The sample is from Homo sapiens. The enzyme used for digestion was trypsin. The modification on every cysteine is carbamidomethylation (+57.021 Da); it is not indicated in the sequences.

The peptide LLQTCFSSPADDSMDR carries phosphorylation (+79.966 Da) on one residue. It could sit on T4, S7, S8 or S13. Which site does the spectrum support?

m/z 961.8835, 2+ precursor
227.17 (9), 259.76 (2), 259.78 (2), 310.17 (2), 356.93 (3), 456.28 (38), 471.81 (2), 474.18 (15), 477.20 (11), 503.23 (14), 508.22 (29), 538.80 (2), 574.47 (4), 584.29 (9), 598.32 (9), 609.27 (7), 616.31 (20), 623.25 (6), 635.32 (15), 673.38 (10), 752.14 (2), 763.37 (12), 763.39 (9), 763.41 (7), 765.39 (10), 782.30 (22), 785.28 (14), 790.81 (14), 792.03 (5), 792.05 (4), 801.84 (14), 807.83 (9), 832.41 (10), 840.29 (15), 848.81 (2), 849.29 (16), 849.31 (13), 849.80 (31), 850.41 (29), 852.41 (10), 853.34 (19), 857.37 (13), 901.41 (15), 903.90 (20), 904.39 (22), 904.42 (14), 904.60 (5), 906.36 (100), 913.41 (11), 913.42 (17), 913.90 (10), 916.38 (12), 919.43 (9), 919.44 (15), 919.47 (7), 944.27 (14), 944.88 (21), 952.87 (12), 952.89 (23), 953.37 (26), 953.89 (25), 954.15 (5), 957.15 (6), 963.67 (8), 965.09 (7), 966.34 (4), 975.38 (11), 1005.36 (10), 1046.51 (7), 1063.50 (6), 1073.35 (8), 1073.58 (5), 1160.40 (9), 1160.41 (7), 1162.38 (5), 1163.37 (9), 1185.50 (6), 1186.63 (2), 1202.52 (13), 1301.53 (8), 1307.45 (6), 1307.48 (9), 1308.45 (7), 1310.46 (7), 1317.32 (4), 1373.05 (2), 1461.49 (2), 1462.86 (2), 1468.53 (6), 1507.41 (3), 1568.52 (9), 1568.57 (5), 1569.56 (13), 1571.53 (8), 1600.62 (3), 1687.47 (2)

The modification sits at S8, so the peptide is LLQTCFSS(ph)PADDSMDR. Ion(s) b7+ at 850.41 and y9+ at 1073.35: match for S8, no match for S7. Compatible with b4+ at 456.28, b5+ at 616.31 and b7+ at 850.41: S8. Not compatible: T4. What is seen for y4+ at 508.22, y5+ at 623.25 and y8+ at 906.36 fits S8 and does not fit S13.

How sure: secure
Assignments:
ion	m/z
y8+	906.36
b4+	456.28
b7+	850.41
y4+	508.22
p-NH3++	953.37
p-H2O++	952.89
b5+	616.31
y14-NH3++	840.29
internal-LQTC	503.23
y9-H3PO4+	975.38
b7-H2O+	832.41
b8-H3PO4+	919.43
y10+	1160.40
b6+	763.39
y13+	1568.52
y9+	1073.35
y11+ isotope	1308.45
y5+	623.25
y11+	1307.45
b10+	1185.50
y14++	848.81